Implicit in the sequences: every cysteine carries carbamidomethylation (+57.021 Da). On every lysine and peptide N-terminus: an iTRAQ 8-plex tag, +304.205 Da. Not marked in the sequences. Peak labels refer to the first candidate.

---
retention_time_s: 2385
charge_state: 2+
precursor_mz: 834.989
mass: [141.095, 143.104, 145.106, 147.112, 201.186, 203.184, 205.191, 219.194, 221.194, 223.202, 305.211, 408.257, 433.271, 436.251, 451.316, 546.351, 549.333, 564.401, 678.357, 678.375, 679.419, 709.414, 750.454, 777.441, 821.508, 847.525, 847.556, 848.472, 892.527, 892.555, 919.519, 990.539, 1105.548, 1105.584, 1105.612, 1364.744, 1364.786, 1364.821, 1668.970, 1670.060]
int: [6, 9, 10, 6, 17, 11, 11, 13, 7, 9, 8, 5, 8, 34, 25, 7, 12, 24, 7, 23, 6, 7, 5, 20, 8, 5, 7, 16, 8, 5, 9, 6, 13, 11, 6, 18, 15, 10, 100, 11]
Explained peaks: 451.32 -> y1 +K, 564.40 -> y2 +I, 679.42 -> y3 +D, 750.45 -> y4 +A, 821.51 -> y5 +A, 892.53 -> y6 +A, 436.25 -> b1 +M, 549.33 -> b2 +L, 678.38 -> b3 +E, 777.44 -> b4 +V, 848.47 -> b5 +A, 919.52 -> b6 +A, 990.54 -> b7 +A, 1105.58 -> b8 +D, 408.26 -> a1, 1668.97 -> parent, 305.21 -> whole tag
Sequence: MLEVAAADIK
Match confidence: very high
Elemental formula: C60[13C]14H129N17[15N]2O21S | Bond coverage: 9 of 9 | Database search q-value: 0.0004 | Protein match: Cytosolic non-specific dipeptidase (CNDP2, A0ABI7X4T6) | Residues: 44-53 | Species: Felis catus | Observed mass: 1667.963 Da | Residues whose order the peaks leave open: none

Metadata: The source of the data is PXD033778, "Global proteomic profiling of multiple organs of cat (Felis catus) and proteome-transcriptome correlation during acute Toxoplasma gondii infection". The biological material was derived from Felis catus. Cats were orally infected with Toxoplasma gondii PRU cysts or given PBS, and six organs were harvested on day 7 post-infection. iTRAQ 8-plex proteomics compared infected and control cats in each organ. Sample conditions: time: 7 days post-infection. Enzymatic digestion was performed using trypsin. MS/MS acquired on TripleTOF 5600.